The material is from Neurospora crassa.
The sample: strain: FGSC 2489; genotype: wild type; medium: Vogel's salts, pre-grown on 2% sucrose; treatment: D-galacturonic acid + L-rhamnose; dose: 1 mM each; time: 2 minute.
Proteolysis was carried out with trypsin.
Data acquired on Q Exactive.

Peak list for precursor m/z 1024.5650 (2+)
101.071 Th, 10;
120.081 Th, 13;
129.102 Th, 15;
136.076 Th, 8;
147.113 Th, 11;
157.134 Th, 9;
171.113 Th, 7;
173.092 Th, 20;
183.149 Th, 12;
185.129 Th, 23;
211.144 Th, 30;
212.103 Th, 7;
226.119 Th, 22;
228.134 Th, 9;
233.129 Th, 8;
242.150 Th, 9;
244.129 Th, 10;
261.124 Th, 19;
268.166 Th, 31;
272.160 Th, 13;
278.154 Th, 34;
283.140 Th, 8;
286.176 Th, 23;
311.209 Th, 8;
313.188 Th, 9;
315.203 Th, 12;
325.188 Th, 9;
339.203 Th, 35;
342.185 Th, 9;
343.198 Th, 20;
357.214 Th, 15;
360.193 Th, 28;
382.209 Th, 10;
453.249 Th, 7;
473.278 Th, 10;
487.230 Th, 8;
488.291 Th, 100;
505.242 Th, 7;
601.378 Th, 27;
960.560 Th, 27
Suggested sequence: IATAVGAQTFQPYVLPLMK, fairly high
Theoretical neutral mass: 2047.1176 Da
Intensity explained: 86%
Cleavages seen: 8 of 18
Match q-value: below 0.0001
Protein's organism: Neurospora crassa
Measured neutral mass: 2047.115 Da
Assignments: 488.291 is y4; 339.203 is b4-H2O; 278.154 is y2; 268.166 is b3-H2O; 211.144 is int(LP); 360.193 is int(PYV); 601.378 is y5; 960.560 is y8; 185.129 is b2; 286.176 is b3; 226.119 is int(QP); 173.092 is int(AT); 343.198 is int(ATAV); 261.124 is y2-NH3; 129.102 is y1-H2O; 357.214 is b4; 272.160 is int(TAV); 120.081 is imm F; 183.149 is int(LP-CO); 147.113 is y1; 473.278 is int(PYVL); 101.071 is imm Q; 244.129 is int(ATA); 228.134 is int(AVG); 342.185 is int(PLM); 157.134 is a2; 136.076 is imm Y; 171.113 is int(AV); 505.242 is int(QTFQ)